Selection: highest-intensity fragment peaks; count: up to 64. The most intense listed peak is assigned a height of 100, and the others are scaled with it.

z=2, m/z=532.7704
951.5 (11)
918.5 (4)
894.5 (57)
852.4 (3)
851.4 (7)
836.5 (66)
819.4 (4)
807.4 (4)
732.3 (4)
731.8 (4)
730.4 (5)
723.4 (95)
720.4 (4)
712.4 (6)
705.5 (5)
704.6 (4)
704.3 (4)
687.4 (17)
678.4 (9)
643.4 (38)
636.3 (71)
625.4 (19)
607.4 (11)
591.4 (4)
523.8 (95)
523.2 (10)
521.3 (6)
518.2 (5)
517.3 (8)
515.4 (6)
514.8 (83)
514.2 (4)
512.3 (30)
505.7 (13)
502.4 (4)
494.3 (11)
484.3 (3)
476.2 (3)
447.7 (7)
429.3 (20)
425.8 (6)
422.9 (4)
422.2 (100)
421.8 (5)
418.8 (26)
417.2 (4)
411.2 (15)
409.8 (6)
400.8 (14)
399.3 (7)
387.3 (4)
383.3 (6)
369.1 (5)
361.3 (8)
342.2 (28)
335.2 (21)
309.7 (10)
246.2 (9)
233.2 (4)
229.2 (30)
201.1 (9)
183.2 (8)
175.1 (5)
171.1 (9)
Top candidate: LDLSTLSC[Carbamidomethyl]R
ID confidence: 99%
Mods: carbamidomethylation on C8 | Theoretical neutral mass: 1063.5332 Da | Explained intensity: 65% | Backbone bonds with an ion: 7 of 8 | Species: Prymnesium parvum | Observed mass: 1063.526 Da
Fragment annotation: 175.1 y(1), 335.2 y(2), 422.2 y(3), 636.3 y(5), 723.4 y(6), 836.5 y(7), 418.8 y(7)^2, 951.5 y(8), 476.2 y(8)^2, 229.2 b(2), 342.2 b(3), 429.3 b(4), 643.4 b(6), 730.4 b(7), 517.3 y(4)-H2O, 309.7 y(5)-H2O^2, 819.4 y(7)-NH3, 411.2 b(4)-H2O, 512.3 b(5)-H2O, 625.4 b(6)-H2O, 712.4 b(7)-H2O, 201.1 a(2), 523.8 prec-H2O^2

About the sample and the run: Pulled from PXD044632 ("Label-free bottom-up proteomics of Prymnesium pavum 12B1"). Sample species: Prymnesium parvum. Lyophilized cells lysed in urea/SDS buffer, sonicated, reduced (DTT), alkylated (IAA), trypsin digested; nanoLC C18 (150 mm) 183-min gradient, Orbitrap Fusion positive mode, data-dependent HCD with ion-trap MS2. Sample conditions: strain: 12B1; material: lyophilized cell pellet; extract: tryptic peptides (urea/SDS lysate). The proteins were cleaved with trypsin. Fragmentation by CID; spectra measured on Orbitrap Fusion. The fragment scans are low resolution (about ±0.5 m/z).